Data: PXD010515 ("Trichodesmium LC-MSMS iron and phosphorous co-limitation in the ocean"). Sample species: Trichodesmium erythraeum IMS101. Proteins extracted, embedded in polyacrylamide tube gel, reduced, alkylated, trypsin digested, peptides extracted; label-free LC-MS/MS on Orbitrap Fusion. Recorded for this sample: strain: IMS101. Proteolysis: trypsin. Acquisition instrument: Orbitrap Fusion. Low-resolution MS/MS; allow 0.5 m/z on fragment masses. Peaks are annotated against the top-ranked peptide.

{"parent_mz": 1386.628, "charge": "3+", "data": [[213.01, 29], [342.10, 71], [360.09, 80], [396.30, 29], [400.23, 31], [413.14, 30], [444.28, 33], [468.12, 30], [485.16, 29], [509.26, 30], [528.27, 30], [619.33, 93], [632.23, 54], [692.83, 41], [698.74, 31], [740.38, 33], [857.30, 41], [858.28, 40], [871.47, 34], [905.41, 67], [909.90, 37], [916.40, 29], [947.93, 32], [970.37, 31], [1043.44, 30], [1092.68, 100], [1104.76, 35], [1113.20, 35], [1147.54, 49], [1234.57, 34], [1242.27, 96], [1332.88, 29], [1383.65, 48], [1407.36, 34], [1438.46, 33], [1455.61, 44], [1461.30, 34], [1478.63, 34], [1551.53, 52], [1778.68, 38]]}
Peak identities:
  213.01 b2-H2O
  342.10 b3-H2O
  360.09 b3
  413.14 b4-H2O
  619.33 y5
  905.41 y9
  1147.54 y11
  1455.61 y28++
  1478.63 y14
Proposed sequence: ETEADETTEEISAGALTEEKTEADETTEEISAGALTEEK, probability 60%
Precursor neutral mass: 4156.862 Da